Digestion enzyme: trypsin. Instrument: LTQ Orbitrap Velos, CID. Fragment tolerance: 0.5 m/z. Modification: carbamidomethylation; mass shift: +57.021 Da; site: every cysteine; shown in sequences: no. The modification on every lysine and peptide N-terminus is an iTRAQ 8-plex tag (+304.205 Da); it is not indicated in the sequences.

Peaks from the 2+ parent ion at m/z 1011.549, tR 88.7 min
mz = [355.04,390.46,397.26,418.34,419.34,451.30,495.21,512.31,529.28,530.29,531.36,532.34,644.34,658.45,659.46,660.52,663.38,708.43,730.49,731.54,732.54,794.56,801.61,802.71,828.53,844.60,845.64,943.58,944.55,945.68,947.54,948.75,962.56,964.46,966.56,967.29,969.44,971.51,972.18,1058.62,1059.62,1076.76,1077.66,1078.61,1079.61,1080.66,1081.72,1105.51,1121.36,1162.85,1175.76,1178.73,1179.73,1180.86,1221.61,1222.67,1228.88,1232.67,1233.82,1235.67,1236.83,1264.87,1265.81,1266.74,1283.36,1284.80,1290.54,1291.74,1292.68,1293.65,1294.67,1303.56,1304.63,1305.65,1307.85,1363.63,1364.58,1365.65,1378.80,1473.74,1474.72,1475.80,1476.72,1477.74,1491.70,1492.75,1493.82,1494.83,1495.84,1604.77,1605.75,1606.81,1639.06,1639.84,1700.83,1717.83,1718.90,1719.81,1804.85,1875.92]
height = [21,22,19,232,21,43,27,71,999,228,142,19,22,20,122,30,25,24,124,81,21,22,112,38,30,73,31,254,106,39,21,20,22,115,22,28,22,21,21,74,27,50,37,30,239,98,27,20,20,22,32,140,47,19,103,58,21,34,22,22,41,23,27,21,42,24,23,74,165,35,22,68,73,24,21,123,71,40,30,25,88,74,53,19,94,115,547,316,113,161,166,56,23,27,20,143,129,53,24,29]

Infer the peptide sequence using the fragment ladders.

Given a precursor m/z of 1011.549 and a charge of 2+, the neutral mass equals 2021.083 Da.

y series, read from the C-terminus, starting from water plus a proton (19.018):
y ion 529.28: +510.26 = a gap that this step does not resolve
y ion 644.34: +115.06 = D
y ion 943.58: +299.24 = perhaps L/I + W (order unknown)
y ion 1058.62: +115.04 = D
y ion 1221.61: +162.99 = Y
y ion 1292.68: +71.07 = A
y ion 1363.63: +70.95 = A
y ion 1491.70: +128.07 = Q
y ion 1604.77: +113.07 = L/I
Step from the final y ion to the whole peptide (MH+): 417.32 = L/I with the terminal +304.21

Here is the b series, read from the N-terminus and starting from a proton (1.007):
b1 418.34: +417.33 = L/I with the terminal +304.21
b2 531.36: +113.02 = L/I
b3 659.46: +128.10 = Q
b4 730.49: +71.03 = A
b5 801.61: +71.12 = A
b6 964.46: +162.85 = Y
b7 1079.61: +115.15 = D
b8 1178.73: +99.12 = V
b9 1291.74: +113.01 = L/I
b10 1378.80: +87.06 = S
b11 1493.82: +115.02 = D
Step from the final b ion to the whole peptide (MH+ - H2O): 510.26 = a gap that this step does not resolve

Partial sequence: LLQAAYDVLSD<gap 510.26>. Leu and Ile weigh the same, so both are written L.

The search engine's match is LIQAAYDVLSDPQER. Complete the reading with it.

510.26: PQER, 510.255 by calculation
The whole peptide comes to 2021.074 Da, against 2021.083 measured.

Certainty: 0.90
Marked peaks:
* 529.28 = y4
* 1493.82 = b11
* 1494.83 = b11 isotope
* 943.58 = y8
* 1079.61 = b7
* 418.34 = b1
* 530.29 = y4 isotope
* 1605.75 = y14 isotope
* 1292.68 = y11
* 1604.77 = y14
* 531.36 = b2
* 1178.73 = b8
* 730.49 = b4
* 1363.63 = y12
* 659.46 = b3
* 964.46 = b6
* 801.61 = b5
* 944.55 = y8 isotope
* 1221.61 = y10
* 1080.66 = b7 isotope
* 1491.70 = y13
* 1474.72 = y13-NH3
* 1058.62 = y9
* 1291.74 = b9
* 1364.58 = y12 isotope
* 512.31 = y4-NH3
* 1222.67 = y10 isotope
* 1179.73 = b8 isotope
* 802.71 = b5 isotope
* 1293.65 = y11 isotope
* 1378.80 = b10
* 660.52 = b3 isotope
* 1059.62 = y9 isotope
* 1473.74 = y13-H2O
* 644.34 = y5
* 390.46 = a1
* 947.54 = b6-NH3
* 419.34 = b1 isotope
* 1700.83 = b13-H2O
* 532.34 = b2 isotope